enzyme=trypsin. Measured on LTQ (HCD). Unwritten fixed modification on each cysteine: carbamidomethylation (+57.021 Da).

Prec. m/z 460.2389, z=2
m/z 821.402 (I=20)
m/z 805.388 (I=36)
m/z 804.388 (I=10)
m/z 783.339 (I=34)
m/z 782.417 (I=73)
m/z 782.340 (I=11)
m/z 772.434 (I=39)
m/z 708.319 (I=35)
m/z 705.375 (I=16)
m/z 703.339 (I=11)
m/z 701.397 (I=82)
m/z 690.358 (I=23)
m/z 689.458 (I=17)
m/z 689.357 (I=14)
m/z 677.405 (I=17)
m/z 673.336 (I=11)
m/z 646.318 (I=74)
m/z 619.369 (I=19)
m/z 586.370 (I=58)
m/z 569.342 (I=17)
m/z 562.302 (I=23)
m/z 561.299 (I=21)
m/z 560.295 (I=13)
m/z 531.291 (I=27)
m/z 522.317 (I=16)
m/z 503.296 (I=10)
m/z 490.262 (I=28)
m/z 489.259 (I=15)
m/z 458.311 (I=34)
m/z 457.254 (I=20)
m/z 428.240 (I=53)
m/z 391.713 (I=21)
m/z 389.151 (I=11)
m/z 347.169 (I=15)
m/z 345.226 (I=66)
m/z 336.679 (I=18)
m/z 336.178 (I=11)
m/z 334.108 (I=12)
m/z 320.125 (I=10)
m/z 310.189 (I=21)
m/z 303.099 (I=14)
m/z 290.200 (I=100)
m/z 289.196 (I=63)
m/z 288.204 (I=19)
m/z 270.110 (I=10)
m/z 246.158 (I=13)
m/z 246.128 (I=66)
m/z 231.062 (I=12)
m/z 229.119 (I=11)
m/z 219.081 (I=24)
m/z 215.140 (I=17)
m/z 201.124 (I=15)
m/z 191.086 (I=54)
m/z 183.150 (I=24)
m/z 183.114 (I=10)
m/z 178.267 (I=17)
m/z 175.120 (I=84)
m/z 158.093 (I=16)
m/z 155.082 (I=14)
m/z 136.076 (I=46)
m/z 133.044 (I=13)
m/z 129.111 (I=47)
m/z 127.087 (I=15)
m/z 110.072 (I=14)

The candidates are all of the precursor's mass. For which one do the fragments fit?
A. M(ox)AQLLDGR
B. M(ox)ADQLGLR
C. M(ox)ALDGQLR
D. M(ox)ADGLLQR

M(ox)ADQLGLR, candidate B. b and y ions matched in the spectrum: 5 for A, 9 for B, 5 for C and 6 for D.

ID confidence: 99%
Peak identities:
- y1, 175.120
- y2, 288.204
- y3, 345.226
- y4, 458.311
- y5, 586.370
- y6, 701.397
- y7, 772.434
- b2, 219.081
- b3, 334.108
- y1-17, 158.093
- y5-17, 569.342
- b2-64, 155.082
- b3-64, 270.110
- a2, 191.086
- precursor-64^2, 428.240